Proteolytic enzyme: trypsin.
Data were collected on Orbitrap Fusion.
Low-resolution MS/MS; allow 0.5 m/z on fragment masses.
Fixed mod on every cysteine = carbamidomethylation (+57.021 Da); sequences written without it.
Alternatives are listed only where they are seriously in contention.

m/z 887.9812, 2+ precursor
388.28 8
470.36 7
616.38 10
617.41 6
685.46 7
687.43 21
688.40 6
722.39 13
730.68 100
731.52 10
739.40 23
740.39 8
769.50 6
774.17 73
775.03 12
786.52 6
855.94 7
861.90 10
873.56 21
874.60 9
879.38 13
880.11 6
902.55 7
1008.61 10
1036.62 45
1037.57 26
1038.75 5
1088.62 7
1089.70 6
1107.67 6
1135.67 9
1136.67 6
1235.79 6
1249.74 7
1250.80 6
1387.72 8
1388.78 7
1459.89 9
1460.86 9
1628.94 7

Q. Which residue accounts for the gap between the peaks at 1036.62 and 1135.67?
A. The distance between the peaks is 99.05, which fits the residue mass of valine (V), 99.07.

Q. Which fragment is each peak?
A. y3 (388.28); y5 (616.38); y6 (687.43); y6 iso1 (688.40); b7-NH3 (722.39); y13²⁺ (730.68); b7 (739.40); b7 iso1 (740.39); y7-NH3 (769.50); y14²⁺ (774.17); y7 (786.52); y8 (873.56); y8 iso1 (874.60); b8 (902.55); y9 (1036.62); y9 iso1 (1037.57); b10 (1088.62); b10 iso1 (1089.70); y10 (1135.67); y10 iso1 (1136.67); y11 (1249.74); y11 iso1 (1250.80); b13 (1387.72); b13 iso1 (1388.78); y13 (1459.89); y13 iso1 (1460.86); b15 (1628.94)

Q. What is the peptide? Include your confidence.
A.
  DISPLNVYSVADILQK, 0.99

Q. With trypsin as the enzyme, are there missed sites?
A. There are none.

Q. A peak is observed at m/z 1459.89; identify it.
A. m/z 1459.89 corresponds to y13, i.e. the last 13 residues (PLNVYSVADILQK), charge 1+.

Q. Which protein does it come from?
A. ATP-dependent 6-phosphofructokinase (pfkA, A0AAC9QW46), residues 47 to 62.

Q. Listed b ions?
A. b7, b8, b10, b13 and b15.